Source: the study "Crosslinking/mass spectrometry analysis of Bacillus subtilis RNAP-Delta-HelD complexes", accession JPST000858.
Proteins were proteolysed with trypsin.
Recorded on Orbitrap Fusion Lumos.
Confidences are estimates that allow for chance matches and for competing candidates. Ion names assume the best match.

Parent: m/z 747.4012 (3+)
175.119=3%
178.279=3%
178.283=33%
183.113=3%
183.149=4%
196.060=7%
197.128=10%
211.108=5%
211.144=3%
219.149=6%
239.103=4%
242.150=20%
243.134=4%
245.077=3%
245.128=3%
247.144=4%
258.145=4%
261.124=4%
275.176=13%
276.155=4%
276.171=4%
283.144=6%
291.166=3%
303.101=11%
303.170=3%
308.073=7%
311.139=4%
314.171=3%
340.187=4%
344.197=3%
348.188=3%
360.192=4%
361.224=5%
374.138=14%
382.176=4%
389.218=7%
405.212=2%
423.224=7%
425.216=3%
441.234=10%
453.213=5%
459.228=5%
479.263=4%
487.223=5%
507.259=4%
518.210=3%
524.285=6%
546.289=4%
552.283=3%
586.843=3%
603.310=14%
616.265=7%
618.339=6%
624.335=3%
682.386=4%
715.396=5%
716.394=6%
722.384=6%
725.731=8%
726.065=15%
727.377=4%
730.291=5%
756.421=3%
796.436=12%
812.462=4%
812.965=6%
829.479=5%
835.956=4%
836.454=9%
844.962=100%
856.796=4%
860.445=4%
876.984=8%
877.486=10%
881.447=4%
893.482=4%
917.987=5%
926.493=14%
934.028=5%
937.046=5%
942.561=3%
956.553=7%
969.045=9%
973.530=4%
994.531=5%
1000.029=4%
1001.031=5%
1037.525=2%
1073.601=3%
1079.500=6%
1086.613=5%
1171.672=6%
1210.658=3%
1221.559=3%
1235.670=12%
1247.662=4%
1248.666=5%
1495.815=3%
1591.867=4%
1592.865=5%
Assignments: 242.150: b3+ | 291.166: y3+ | 348.188: y4+ | 361.224: a4+ | 389.218: b4+ | 479.263: internal PPNGL | 507.259: internal VFYP | 524.285: a5+ | 546.289: y6+ | 552.283: b5+ | 603.310: y7+ | 716.394: y8+ | 796.436: y16++ | 829.479: y9+ | 835.956: y17-H2O++ | 836.454: y17-NH3++ | 844.962: y17++ | 917.987: y18-NH3++ | 926.493: y18++ | 942.561: y10+ | 1000.029: y19++ | 1073.601: y11+ | 1210.658: y12+ | 1591.867: y16+ | 1592.865: y16+ 13C
Proposed sequence: AAVFYPPNGLHMLLLGPTGSGK
Confidence in the match: 0.99
Also possible: none close
Modifications: none | Formula: C104H162N26O27S | Calculated mass: 2239.1823 Da | Intensity explained: 37% | Cleavages seen: 13 of 21 | Neutral mass: 2239.182 Da | Order not fixed by the main ion series: A1-V3, P7-L10, P17-T18, S20-K22